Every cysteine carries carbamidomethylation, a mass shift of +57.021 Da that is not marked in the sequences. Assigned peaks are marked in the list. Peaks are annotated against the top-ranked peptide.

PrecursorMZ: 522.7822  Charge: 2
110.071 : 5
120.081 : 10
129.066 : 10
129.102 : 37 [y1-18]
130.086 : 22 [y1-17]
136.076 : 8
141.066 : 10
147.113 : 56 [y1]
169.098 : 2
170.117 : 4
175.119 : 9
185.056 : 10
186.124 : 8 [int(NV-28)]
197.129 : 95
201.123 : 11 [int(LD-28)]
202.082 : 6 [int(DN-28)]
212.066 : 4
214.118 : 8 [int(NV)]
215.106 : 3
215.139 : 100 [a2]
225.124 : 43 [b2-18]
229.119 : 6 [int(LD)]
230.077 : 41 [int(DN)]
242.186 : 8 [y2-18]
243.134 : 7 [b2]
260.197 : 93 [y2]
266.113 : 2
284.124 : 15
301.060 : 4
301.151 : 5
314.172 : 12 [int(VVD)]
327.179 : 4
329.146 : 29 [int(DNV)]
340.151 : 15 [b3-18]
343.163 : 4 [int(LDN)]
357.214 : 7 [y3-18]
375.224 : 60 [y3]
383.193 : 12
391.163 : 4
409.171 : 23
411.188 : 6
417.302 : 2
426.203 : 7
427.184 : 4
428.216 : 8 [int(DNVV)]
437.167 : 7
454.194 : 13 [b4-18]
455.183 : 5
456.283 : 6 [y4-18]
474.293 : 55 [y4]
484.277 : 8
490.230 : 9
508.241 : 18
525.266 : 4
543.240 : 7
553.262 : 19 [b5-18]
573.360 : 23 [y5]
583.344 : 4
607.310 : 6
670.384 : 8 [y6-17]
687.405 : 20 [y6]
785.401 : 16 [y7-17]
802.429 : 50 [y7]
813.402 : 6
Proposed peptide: ELDNVVDLK (very high)
Modifications: none | Chemical formula: C45H77N11O17 | Theoretical neutral mass: 1043.5499 Da | Mass error: -0.0 ppm | Matched intensity: 70% | Bond coverage: 7 of 8 | Observed mass: 1043.550 Da | Order not fixed by the main ion series: E1-L2

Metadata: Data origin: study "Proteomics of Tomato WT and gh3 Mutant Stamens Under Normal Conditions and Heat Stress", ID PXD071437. The sample under study is from Solanum lycopersicum. Sample details: strain: Micro-Tom; material: stamens from 10 mm floral buds. Cleavage enzyme: trypsin. The instrument was Q Exactive.